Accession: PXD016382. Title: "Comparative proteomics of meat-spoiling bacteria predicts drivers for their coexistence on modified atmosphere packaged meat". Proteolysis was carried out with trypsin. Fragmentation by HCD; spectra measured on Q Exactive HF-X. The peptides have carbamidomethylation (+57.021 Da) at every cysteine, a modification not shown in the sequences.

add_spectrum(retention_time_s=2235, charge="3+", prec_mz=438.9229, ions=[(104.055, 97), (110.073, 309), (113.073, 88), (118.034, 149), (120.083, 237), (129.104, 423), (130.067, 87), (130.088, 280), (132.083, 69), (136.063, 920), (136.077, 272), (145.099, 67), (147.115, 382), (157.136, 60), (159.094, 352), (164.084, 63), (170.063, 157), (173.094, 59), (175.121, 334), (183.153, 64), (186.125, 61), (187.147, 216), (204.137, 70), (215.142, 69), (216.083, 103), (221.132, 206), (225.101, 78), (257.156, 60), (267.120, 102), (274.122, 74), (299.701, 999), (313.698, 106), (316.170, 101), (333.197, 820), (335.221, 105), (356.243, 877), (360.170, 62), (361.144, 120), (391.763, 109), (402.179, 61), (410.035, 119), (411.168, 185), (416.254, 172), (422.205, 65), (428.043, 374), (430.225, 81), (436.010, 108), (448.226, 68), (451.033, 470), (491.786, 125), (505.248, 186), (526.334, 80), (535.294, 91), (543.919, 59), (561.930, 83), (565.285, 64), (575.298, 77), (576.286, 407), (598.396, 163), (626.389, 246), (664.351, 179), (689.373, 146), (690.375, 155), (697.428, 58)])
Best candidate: MRKPIIAGN[+0.9840]WK (0.99)
PTMs: deamidation on N9
Elemental formula: C60H99N17O14S
Calculated monoisotopic mass: 1313.7278 Da
Mass error: +14.5 ppm
Explained intensity: 33%
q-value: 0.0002
Neutral mass: 1313.747 Da
Residues whose order the peaks leave open: M1-K3
Marked peaks:
| m/z | ion |
|---|---|
| 147.115 | y(1) |
| 333.197 | y(2) |
| 448.226 | y(3) |
| 505.248 | y(4) |
| 576.286 | y(5) |
| 689.373 | y(6) |
| 416.254 | b(3) |
| 257.156 | b(4)²⁺ |
| 626.389 | b(5) |
| 313.698 | b(5)²⁺ |
| 491.786 | b(9)²⁺ |
| 129.104 | y(1)-H2O |
| 130.088 | y(1)-NH3 |
| 316.170 | y(2)-NH3 |
| 598.396 | a(5) |
| 104.055 | imm M |
| 159.094 | imm W |